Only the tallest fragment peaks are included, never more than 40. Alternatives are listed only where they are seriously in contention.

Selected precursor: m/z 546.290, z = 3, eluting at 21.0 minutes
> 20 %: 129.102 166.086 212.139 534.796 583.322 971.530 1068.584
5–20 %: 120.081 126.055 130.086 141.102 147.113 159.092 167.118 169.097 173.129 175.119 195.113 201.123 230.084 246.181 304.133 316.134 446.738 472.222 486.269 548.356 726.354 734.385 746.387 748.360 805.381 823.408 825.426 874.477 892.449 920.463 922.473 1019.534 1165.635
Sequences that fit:
  [+57.0215]-VM[+15.9949]PAPPPKENAWVK	high
Modified residues: carbamidomethylation on the N-terminus and oxidation on M2 | Chemical formula: C75H117N19O20S | Monoisotopic mass: 1635.8443 Da | Backbone bonds with an ion: 8 of 13 | Protein match: Eukaryotic translation initiation factor 4B (EIF4B, P23588) | Species: Homo sapiens | Measured neutral mass: 1635.848 Da
What each peak is:
ion	m/z
a1	129.10
y1-NH3	130.09
PA-CO internal	141.10
y1	147.11
immonium W	159.09
PP-CO internal	167.12
PA internal	169.10
PP internal	195.11
y2	246.18
b2	304.13
M[+15.9949]PA internal	316.13
b4	472.22
y8 2+	486.27
y9 2+	534.80
y10 2+	583.32
PKENAW internal	726.35
y6	746.39
y7	874.48
y8	971.53
y9	1068.58
y10	1165.64

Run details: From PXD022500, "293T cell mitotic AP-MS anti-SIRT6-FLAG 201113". Sample origin: Homo sapiens. Sample details: strain: HEK293T; material: cells; treatment: paclitaxel (mitotic arrest); time: mitosis; medium: DMEM with 10% fetal bovine serum; extract: anti-FLAG immunoprecipitation, in-gel digest. The peptides result from digestion with trypsin. Instrument and fragmentation method: Q Exactive HF, HCD.